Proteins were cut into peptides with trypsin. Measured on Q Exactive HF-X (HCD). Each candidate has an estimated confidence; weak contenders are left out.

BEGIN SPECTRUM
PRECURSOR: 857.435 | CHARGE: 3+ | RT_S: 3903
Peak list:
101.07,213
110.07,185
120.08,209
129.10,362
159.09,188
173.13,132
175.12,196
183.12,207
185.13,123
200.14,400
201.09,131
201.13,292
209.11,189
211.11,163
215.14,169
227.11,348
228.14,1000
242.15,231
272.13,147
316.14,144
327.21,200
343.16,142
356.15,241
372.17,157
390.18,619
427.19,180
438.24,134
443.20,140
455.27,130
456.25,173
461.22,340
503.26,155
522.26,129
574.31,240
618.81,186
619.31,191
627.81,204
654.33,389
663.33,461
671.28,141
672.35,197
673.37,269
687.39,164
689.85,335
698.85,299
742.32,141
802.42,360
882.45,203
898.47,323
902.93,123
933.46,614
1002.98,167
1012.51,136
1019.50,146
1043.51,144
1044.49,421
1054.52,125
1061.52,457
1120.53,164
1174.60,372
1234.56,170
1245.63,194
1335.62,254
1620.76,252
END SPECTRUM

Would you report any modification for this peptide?
No, nothing to report.

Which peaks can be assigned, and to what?
101.07 a1 | 110.07 H immonium | 120.08 F immonium | 185.13 internal-AL | 200.14 a2 | 201.09 internal-EA | 209.11 internal-AH | 211.11 b2-NH3 | 227.11 internal-PE | 228.14 b2 | 242.15 internal-LQ | 272.13 internal-EAA | 316.14 internal-PMS | 343.16 b3 | 356.15 internal-PEE | 372.17 y3-H2O | 390.18 y3 | 427.19 internal-PEEA | 438.24 b4-H2O | 443.20 y4-H2O | 456.25 b4 | 461.22 y4 | 522.26 y9-H2O++ | 574.31 y5 | 618.81 b11-H2O++ | 619.31 b11-H2O++ isotope | 627.81 b11++ | 654.33 b12-H2O++ | 663.33 b12++ | 671.28 internal-PMSPEE | 687.39 y6 | 689.85 b13-H2O++ | 698.85 b13++ | 802.42 y7 | 882.45 b8-NH3 | 933.46 y8 | 1043.51 y9-H2O | 1044.49 y9-NH3 | 1061.52 y9 | 1174.60 y10 | 1245.63 y11

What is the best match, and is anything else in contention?
QVDLKPMSPEEAALQMDLLAHSF, confident, 99%

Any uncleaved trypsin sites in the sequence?
No missed cleavages.

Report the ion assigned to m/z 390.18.
m/z 390.18 is labelled y3, which refers to the last 3 residues (HSF), charge 1+.

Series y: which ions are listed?
y3, y4, y5, y6, y7, y8, y9, y10 and y11.

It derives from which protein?
Ribosome hibernation promoting factor (raiA, A0AB35G175, Leuconostoc gelidum), residues 130 to 152.